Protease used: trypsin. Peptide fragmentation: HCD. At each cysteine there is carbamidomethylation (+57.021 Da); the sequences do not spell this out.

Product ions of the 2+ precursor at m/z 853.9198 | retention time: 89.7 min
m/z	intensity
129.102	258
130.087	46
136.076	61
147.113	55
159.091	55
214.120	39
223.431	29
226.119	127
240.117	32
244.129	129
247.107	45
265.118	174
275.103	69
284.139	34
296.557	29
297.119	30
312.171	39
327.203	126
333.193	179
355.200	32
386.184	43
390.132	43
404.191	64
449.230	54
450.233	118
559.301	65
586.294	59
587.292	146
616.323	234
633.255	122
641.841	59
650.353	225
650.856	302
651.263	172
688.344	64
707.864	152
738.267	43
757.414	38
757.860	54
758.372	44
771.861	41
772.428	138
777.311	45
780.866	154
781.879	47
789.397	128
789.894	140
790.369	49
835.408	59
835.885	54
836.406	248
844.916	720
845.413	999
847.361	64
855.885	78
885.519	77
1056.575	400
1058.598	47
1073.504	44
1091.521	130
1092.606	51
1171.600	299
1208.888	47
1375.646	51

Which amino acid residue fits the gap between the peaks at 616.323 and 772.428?
The observed gap, 156.105, agrees with the residue mass of arginine (R), 156.101.

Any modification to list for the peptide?
No, none to report.

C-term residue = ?
Residue: lysine (K).

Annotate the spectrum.
- y1, 147.113
- y2, 333.193
- y4, 616.323
- y5, 772.428
- y6, 885.519
- y8, 1056.575
- y9, 1171.600
- y10²⁺, 650.353
- y11²⁺, 707.864
- y12²⁺, 789.397
- b5, 651.263
- b9, 1091.521
- b12²⁺, 780.866
- y1-H2O, 129.102
- y1-NH3, 130.087
- y10-NH3²⁺, 641.841
- b2-H2O, 275.103
- b3-H2O, 390.132
- b5-H2O, 633.255
- b9-H2O, 1073.504
- b12-H2O²⁺, 771.861
- a2, 265.118
- prec-H2O²⁺, 844.916
- prec-NH3²⁺, 845.413
- internal DK, 244.129
- internal PW, 284.139
- immonium Y, 136.076
- immonium W, 159.091
- y10²⁺ iso1, 650.856
- y12²⁺ iso1, 789.894

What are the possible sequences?
EYDKDGNLRPWWK, probability 0.99